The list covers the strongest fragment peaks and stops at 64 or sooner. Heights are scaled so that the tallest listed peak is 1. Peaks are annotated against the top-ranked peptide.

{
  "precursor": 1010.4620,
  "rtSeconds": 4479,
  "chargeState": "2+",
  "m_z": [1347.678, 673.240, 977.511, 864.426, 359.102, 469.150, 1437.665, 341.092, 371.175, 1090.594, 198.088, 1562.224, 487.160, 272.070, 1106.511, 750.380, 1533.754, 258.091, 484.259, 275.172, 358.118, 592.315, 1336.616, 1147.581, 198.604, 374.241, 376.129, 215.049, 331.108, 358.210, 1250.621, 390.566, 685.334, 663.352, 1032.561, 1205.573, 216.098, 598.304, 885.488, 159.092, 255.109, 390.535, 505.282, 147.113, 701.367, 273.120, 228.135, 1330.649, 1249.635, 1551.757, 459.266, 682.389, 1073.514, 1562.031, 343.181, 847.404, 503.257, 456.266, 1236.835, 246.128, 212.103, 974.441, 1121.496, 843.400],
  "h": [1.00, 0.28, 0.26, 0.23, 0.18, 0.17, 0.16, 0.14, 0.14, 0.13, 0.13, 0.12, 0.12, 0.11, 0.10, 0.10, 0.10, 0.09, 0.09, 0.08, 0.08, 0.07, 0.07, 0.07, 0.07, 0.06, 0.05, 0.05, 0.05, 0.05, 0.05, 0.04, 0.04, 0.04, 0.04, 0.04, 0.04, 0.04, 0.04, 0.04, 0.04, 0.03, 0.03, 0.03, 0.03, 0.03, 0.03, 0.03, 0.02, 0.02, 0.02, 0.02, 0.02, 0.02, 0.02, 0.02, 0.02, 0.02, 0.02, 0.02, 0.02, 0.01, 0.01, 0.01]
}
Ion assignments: y1 at 147.113, y3 at 275.172, y4 at 374.241, y5 at 505.282, y6 at 592.315, y7 at 663.352, y8 at 750.380, y9 at 864.426, y10 at 977.511, y11 at 1090.594, y12 at 1250.621, y13 at 1347.678, y14 at 1533.754, b2 at 215.049, b3 at 272.070, b4 at 359.102, b5 at 487.160, b6 at 673.240, y9-NH3 at 847.404, y13-NH3 at 1330.649, b4-H2O at 341.092, b5-H2O at 469.150, a4 at 331.108, SQ-H2O internal at 198.088, SQ internal at 216.098, IN internal at 228.135, GSQ-H2O internal at 255.109, PC(+57.02) internal at 258.091, GSQ internal at 273.120, PC(+57.02)I internal at 371.175, PC(+57.02)II internal at 484.259, PC(+57.02)IIN internal at 598.304, PC(+57.02)IINS internal at 685.334, imm W at 159.092
Best hit: C(+39.99)AGSQWPC(+57.02)IINSASMVGAK (prob. 0.75)

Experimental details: The proteins were cleaved with trypsin. Measured on Q Exactive.